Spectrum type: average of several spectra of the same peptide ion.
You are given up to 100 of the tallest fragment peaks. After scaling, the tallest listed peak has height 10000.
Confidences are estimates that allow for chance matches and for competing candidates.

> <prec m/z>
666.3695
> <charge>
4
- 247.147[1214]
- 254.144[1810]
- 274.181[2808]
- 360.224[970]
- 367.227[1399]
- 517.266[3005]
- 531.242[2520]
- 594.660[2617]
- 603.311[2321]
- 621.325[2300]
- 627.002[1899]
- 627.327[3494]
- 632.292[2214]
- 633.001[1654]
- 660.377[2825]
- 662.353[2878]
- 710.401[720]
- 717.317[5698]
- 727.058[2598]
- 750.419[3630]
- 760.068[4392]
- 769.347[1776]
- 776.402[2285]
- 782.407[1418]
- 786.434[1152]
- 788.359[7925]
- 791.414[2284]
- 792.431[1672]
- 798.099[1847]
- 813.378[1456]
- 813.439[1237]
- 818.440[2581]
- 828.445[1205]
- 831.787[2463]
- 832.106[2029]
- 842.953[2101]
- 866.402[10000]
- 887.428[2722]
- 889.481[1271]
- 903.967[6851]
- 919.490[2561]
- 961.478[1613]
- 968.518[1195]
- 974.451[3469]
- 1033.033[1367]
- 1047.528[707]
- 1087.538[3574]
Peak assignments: 274.181 is y2+ +VR, 517.266 is y4+ +QD, 632.292 is y5+ +N[Deamidated], 769.347 is y6+ +H, 866.402 is y7+ +P, 791.414 is y13++, 903.967 is y16++ +PGA, 760.068 is y20+++, 782.407 is y13-H2O++, 254.144 is b3-H2O+, 367.227 is b4-H2O+, 710.401 is b7-H2O+, 360.224 is internal FLV
Proposed peptide: GLTLTLEKPGAFLVDLKPHN[Deamidated]QDVR 85%
Modifications: deamidation on N20
Chemical formula: C120H196N32O36
Monoisotopic mass: 2661.4490 Da
Intensity explained: 33%
Order not shown by the fragments: G1-L4, T5-K8, P9-A11, F12-K17, Q21-D22, V23-R24

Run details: The sample under study is from Zea mays. Fragmented using CID.